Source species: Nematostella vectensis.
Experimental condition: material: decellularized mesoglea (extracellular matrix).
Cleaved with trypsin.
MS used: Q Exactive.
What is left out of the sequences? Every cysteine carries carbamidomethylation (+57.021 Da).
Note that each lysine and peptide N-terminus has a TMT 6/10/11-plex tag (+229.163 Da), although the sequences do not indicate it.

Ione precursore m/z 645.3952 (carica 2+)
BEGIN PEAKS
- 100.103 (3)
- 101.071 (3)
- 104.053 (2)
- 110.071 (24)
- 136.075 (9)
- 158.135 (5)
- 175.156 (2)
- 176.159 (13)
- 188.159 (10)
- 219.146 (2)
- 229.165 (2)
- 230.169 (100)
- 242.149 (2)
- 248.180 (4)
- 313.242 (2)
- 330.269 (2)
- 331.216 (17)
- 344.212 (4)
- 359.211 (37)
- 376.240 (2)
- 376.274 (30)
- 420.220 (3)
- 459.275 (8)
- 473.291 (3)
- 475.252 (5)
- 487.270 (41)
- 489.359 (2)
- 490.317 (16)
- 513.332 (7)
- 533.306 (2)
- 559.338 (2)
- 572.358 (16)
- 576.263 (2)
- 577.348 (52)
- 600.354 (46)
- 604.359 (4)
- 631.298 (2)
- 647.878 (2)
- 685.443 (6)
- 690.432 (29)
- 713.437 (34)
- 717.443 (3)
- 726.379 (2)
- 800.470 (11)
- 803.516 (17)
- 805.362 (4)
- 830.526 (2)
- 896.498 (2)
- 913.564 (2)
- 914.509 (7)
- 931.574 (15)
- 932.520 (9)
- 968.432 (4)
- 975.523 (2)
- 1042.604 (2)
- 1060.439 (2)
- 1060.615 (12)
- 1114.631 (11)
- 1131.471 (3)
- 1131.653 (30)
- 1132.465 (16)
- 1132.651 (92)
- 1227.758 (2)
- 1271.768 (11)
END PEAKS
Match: EQLISNK, probability 99%
Chemical formula: C51[13C]8H102N12[15N]2O17
Calculated mass: 1288.7756 Da
Backbone bonds with an ion: 6 of 6
Protein match: Ferroptosis suppressor protein 1 (NEMVEDRAFT_v1g162458, A7RTD8)
Taxon: Nematostella vectensis
Precursor neutral mass: 1288.776 Da
Order not shown by the fragments: none
Peaks accounted for:
BEGIN PEAKS
- 100.103 (3) [?]
- 101.071 (3) [immonium Q]
- 104.053 (2) [?]
- 110.071 (24) [?]
- 136.075 (9) [?]
- 158.135 (5) [?]
- 175.156 (2) [?]
- 176.159 (13) [?]
- 188.159 (10) [?]
- 219.146 (2) [?]
- 229.165 (2) [?]
- 230.169 (100) [intact tag]
- 242.149 (2) [int(QL)]
- 248.180 (4) [?]
- 313.242 (2) [?]
- 330.269 (2) [?]
- 331.216 (17) [a1]
- 344.212 (4) [?]
- 359.211 (37) [b1]
- 376.240 (2) [?]
- 376.274 (30) [y1]
- 420.220 (3) [?]
- 459.275 (8) [a2]
- 473.291 (3) [y2-NH3]
- 475.252 (5) [?]
- 487.270 (41) [b2]
- 489.359 (2) [?]
- 490.317 (16) [y2]
- 513.332 (7) [?]
- 533.306 (2) [?]
- 559.338 (2) [y3-H2O]
- 572.358 (16) [a3]
- 576.263 (2) [?]
- 577.348 (52) [y3]
- 600.354 (46) [b3]
- 604.359 (4) [?]
- 631.298 (2) [?]
- 647.878 (2) [?]
- 685.443 (6) [a4]
- 690.432 (29) [y4]
- 713.437 (34) [b4]
- 717.443 (3) [?]
- 726.379 (2) [?]
- 800.470 (11) [b5]
- 803.516 (17) [y5]
- 805.362 (4) [?]
- 830.526 (2) [?]
- 896.498 (2) [b6-H2O]
- 913.564 (2) [y6-H2O]
- 914.509 (7) [b6]
- 931.574 (15) [y6]
- 932.520 (9) [?]
- 968.432 (4) [?]
- 975.523 (2) [?]
- 1042.604 (2) [?]
- 1060.439 (2) [?]
- 1060.615 (12) [?]
- 1114.631 (11) [?]
- 1131.471 (3) [?]
- 1131.653 (30) [?]
- 1132.465 (16) [?]
- 1132.651 (92) [?]
- 1227.758 (2) [?]
- 1271.768 (11) [?]
END PEAKS